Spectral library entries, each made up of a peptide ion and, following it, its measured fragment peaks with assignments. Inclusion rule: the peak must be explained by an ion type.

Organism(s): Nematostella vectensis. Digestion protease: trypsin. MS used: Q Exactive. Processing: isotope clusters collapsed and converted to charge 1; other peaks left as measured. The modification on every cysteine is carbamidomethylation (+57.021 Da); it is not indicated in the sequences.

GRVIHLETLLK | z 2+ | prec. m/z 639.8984
147.113, 4 = y1
242.186, 1 = y2-H2O
260.197, 4 = y2
426.283, 1 = b4
474.332, 2 = y4
563.336, 1 = b5
630.898, 2 = precursor-H2O 2+
676.424, 1 = b6
805.469, 7 = b7
888.505, 14 = b8-H2O
906.515, 16 = b8
991.605, 6 = a9
1001.588, 8 = b9-H2O
1019.600, 15 = b9
1132.686, 9 = b10
1278.789, 100 = precursor
Probability: 99%